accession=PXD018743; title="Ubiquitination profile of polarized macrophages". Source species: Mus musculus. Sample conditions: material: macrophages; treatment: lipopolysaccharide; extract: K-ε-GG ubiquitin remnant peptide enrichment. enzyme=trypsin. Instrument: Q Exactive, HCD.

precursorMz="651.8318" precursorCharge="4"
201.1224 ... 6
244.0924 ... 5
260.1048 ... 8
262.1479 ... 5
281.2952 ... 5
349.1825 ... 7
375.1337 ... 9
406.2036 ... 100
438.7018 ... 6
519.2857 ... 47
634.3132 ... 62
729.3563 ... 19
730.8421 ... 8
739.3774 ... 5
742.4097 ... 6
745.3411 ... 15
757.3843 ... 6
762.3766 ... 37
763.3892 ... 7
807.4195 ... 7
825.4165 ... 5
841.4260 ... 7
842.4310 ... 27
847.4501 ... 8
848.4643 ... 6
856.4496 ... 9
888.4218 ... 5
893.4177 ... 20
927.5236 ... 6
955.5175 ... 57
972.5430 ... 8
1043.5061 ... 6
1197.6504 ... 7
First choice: TVNREELLK[GG]QAESVMQDLGSSR
Match probability: 99%
Could also be: none in contention
Modified residues: a diglycine remnant of ubiquitin on K9; Share of listed intensity explained: 88%; Bonds covered: 13 of 21; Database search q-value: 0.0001; Source protein: E3 ubiquitin-protein ligase TRIP12 (Trip12, G5E870); Organism: Mus musculus; Stretches of unproven order: T1-V2, N3-E6, Q10-E12, S13-V14, S21-R22
Fragment ions:
| m/z | ion |
|---|---|
| 262.1479 | y2 |
| 349.1825 | y3 |
| 406.2036 | y4 |
| 519.2857 | y5 |
| 634.3132 | y6 |
| 762.3766 | y7 |
| 893.4177 | y8 |
| 201.1224 | b2 |
| 729.3563 | b6 |
| 842.4310 | b7 |
| 955.5175 | b8 |
| 1197.6504 | b9 |
| 763.3892 | b12++ |
| 856.4496 | b14++ |
| 1043.5061 | b17++ |
| 745.3411 | y7-NH3 |
| 438.7018 | y8-NH3++ |
| 825.4165 | b7-NH3 |
| 847.4501 | b14-H2O++ |
| 927.5236 | a8 |
| 244.0924 | internal QD |
| 260.1048 | internal MQ |
| 375.1337 | internal MQD |